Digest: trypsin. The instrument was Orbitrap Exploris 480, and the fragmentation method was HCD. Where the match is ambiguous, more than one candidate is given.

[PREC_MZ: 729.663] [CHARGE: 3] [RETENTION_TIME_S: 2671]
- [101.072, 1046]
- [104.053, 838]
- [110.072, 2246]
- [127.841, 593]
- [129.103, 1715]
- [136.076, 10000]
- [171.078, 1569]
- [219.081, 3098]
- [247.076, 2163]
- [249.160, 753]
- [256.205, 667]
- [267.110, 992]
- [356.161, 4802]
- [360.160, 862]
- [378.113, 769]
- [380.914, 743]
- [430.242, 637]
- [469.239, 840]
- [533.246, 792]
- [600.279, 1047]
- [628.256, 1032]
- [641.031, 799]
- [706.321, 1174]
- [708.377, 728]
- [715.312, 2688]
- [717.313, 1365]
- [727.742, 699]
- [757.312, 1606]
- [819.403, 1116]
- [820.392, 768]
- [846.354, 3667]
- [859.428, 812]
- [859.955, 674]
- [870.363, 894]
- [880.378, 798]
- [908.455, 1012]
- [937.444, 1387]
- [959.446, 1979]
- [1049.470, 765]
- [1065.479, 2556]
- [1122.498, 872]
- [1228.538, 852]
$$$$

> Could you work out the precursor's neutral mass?
Subtract 1.00728 from the m/z and multiply the result by 3: 2185.967 Da.

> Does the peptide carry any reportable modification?
No reportable modification.

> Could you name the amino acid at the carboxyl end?
The residue is alanine (A).

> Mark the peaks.
356.161 → y3 +HEA
469.239 → y4 +I
600.279 → y5 +M
715.312 → y6 +D
846.354 → y7 +M
959.446 → y8 +L
1122.498 → y9 +Y
247.076 → b2 +DM
360.160 → b3 +L
717.313 → b6 +KND
880.378 → b7 +Y
1065.479 → b9 +GQ
533.246 → b9++
1228.538 → b10 +Y
1049.470 → b17++
219.081 → a2
267.110 → HE internal
101.072 → immonium Q
104.053 → immonium M
110.072 → immonium H
136.076 → immonium Y

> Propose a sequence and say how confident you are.
DMLKNDYGQYLMDMIHEA
Confidence: firm, 99%

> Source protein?
Glucose-1-phosphate thymidylyltransferase (rfbA, A0A4P6HIC6, Solidesulfovibrio carbinolicus), residues 272 to 289.

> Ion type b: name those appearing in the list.
b2, b3, b6, b7, b9, b10 and b17.

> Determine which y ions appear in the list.
y3, y4, y5, y6, y7, y8 and y9.

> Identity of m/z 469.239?
The peak at m/z 469.239 is assigned to y4, which represents the last 4 residues (IHEA), charge 1+.